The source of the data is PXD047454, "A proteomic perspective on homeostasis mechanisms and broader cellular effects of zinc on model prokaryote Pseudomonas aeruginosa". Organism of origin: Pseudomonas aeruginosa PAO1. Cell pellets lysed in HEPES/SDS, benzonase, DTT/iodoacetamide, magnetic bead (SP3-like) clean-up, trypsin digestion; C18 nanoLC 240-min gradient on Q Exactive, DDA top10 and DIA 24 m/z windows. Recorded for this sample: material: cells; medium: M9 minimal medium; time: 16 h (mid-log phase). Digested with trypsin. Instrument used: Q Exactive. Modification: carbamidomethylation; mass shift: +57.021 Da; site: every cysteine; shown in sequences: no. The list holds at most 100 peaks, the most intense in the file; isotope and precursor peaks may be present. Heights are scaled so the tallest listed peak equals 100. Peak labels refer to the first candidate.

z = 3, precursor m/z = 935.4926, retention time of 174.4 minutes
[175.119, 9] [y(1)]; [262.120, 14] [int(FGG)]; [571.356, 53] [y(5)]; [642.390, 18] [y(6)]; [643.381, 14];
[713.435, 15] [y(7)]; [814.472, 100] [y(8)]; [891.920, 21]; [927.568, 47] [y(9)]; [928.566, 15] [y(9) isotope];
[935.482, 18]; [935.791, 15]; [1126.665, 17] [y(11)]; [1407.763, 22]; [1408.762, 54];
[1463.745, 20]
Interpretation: VSFGGQPLYSAVDSAGAAQAITAAPSLVR
Chance of being right: 0.90
Elemental formula: C124H198N34O40 | Monoisotopic mass: 2803.4505 Da | Mass error: +2.0 ppm | Explained intensity: 64% | Protein match: Type IV pilus biogenesis factor PilY1 (pilY1, Q9HVM8) | Protein positions: 899-927 | Neutral mass: 2803.456 Da | Order taken from the database: V1-A18, Q19-A20, P25-V28